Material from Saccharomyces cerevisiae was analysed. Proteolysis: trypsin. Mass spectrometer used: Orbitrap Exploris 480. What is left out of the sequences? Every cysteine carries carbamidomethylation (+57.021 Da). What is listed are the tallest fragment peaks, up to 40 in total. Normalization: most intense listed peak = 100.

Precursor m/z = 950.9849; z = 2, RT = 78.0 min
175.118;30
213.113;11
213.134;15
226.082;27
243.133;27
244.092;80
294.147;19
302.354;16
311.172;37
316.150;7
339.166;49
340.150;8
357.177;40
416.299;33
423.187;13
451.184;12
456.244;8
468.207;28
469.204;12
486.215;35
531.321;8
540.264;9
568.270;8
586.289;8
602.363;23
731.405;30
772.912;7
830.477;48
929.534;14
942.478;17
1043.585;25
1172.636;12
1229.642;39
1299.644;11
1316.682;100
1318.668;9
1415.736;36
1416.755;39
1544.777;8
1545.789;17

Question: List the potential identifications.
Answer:
#1 ENLEVSGENVVEADLKR - 99%

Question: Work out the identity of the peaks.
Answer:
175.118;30 [y(1)]
213.113;11 [?]
213.134;15 [?]
226.082;27 [b(2)-H2O]
243.133;27 [int(LE)]
244.092;80 [b(2)]
294.147;19 [?]
302.354;16 [?]
311.172;37 [?]
316.150;7 [int(EVS)]
339.166;49 [b(3)-H2O]
340.150;8 [b(3)-NH3]
357.177;40 [b(3)]
416.299;33 [y(3)]
423.187;13 [?]
451.184;12 [?]
456.244;8 [int(NLEV)]
468.207;28 [b(4)-H2O]
469.204;12 [?]
486.215;35 [b(4)]
531.321;8 [y(4)]
540.264;9 [?]
568.270;8 [b(5)-NH3]
586.289;8 [?]
602.363;23 [y(5)]
731.405;30 [y(6)]
772.912;7 [y(14)++]
830.477;48 [y(7)]
929.534;14 [y(8)]
942.478;17 [precursor-NH3++]
1043.585;25 [y(9)]
1172.636;12 [y(10)]
1229.642;39 [y(11)]
1299.644;11 [y(12)-NH3]
1316.682;100 [y(12)]
1318.668;9 [?]
1415.736;36 [y(13)]
1416.755;39 [?]
1544.777;8 [y(14)]
1545.789;17 [?]

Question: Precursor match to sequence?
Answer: Expected m/z 950.9842; deviation +0.8 ppm.